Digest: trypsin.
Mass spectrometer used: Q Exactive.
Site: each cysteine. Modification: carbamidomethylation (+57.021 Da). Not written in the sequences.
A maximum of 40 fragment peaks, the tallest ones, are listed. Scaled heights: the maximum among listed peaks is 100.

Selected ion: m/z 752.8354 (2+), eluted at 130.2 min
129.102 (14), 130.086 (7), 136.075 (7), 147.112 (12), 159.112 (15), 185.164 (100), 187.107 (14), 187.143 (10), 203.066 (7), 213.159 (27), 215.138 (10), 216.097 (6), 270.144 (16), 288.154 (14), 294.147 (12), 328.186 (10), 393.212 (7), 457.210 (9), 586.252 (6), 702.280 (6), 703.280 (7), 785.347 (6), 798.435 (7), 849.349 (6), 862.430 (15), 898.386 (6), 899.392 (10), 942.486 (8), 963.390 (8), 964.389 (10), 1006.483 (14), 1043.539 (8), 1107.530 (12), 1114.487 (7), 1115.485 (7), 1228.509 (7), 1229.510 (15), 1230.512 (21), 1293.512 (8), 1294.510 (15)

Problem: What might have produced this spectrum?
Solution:
1. LVDSQNFDEYM(ox)K [99%]

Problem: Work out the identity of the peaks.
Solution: 129.102: y1-H2O+; 130.086: y1-NH3+; 136.075: imm(Y); 147.112: y1+; 185.164: a2+; 213.159: b2+; 294.147: y2+; 328.186: b3+; 393.212: y3-CH4SO+; 457.210: y3+; 586.252: y4+; 898.386: y7-CH4SO+; 1228.509: y10-CH4SO+

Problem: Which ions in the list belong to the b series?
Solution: b2 and b3.

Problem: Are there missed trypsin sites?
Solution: Missed sites: 0.

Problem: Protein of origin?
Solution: Brain-type fatty acid-binding protein (fabp7a, Q9I8N9), residues 11 to 22.